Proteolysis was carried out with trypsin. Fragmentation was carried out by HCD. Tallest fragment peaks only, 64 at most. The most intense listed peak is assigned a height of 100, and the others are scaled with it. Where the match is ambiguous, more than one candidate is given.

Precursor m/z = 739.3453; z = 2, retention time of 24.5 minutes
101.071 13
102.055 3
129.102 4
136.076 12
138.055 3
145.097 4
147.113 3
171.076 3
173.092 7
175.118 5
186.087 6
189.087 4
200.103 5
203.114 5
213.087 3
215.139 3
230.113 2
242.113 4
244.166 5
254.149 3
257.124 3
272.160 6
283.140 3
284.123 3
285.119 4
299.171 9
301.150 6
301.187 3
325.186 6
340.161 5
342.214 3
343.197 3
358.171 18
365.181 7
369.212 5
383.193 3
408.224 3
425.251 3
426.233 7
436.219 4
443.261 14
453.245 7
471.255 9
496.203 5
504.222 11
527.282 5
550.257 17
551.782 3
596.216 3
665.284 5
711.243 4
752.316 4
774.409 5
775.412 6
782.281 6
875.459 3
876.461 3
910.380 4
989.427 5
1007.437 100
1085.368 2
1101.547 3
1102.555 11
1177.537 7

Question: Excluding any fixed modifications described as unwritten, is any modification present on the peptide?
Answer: Yes, this peptide has deamidation on N10.

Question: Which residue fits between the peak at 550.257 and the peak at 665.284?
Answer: A gap of 115.027 fits asparagine (N) with deamidation, residue mass 115.027.

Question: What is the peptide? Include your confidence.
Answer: {"TAQGLPGTSN[Deamidated]SNSSR": "98%"}

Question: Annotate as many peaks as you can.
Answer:
| m/z | ion |
|---|---|
| 101.071 | imm(Q) |
| 145.097 | a2 |
| 171.076 | internal TS-H2O |
| 173.092 | b2 |
| 175.118 | y1 |
| 186.087 | internal QG |
| 189.087 | internal TS |
| 200.103 | internal AQ |
| 257.124 | internal AQG |
| 283.140 | b3-H2O |
| 284.123 | b3-NH3 |
| 299.171 | internal QGL |
| 301.150 | b3 |
| 325.186 | internal GLPG |
| 340.161 | b4-H2O |
| 358.171 | b4 |
| 369.212 | internal LPGT |
| 443.261 | a5 |
| 453.245 | b5-H2O |
| 471.255 | b5 |
| 504.222 | y10++ |
| 550.257 | y5 |
| 665.284 | y6 |
| 752.316 | y7 |
| 910.380 | y9 |
| 989.427 | y10-H2O |
| 1007.437 | y10 |
| 1177.537 | y12 |

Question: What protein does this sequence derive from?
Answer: Ubiquitin carboxyl-terminal hydrolase 36 (USP36, Q9P275), residues 549 to 563.